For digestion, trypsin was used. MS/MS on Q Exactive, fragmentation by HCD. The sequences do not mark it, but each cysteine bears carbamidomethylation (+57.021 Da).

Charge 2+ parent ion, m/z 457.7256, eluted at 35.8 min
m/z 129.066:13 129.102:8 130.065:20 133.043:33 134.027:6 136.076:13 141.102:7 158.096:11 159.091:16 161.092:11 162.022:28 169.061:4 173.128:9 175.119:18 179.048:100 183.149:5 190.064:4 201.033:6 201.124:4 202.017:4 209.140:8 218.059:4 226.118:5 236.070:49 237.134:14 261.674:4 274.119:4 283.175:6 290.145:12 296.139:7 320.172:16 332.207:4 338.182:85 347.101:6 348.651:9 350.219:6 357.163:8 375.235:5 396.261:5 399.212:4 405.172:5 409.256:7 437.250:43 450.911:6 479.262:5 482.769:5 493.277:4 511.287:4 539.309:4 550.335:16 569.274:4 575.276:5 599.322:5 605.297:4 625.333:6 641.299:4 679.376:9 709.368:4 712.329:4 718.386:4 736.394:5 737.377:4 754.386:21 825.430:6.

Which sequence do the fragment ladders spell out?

For precursor m/z 457.7256 and charge 2+: neutral mass 913.437 Da.

Here is the b series, read from the N-terminus and starting from a proton (1.007):
b2 201.124: +200.117 = possibly L/I + S, or T + V
b3 338.182: +137.058 = H
b4 437.250: +99.068 = V
b5 550.335: +113.085 = L/I
b6 679.376: +129.041 = E
b7 736.394: +57.018 = G
Last b ion to whole peptide (MH+, less water): 160.04 = C(+57.02)

Result: <gap 200.117>HVLEGC, incomplete where a mass is shown. L is written for L/I.

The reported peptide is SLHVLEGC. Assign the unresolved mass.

200.117 Da is SL, whose residues add up to 200.116.
Its calculated mass is 913.433 Da, and the precursor gives 913.437.

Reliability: 99%
Labelled peaks: 133.043 [imm. C(cam)]; 173.128 [a2]; 179.048 [y1]; 201.124 [b2]; 209.140 [HV-CO internal]; 218.059 [y2-H2O]; 236.070 [y2]; 237.134 [HV internal]; 320.172 [b3-H2O]; 338.182 [b3]; 347.101 [y3-H2O]; 350.219 [LHV internal]; 409.256 [a4]; 437.250 [b4]; 479.262 [HVLE internal]; 550.335 [b5]; 679.376 [b6]; 718.386 [b7-H2O]; 736.394 [b7]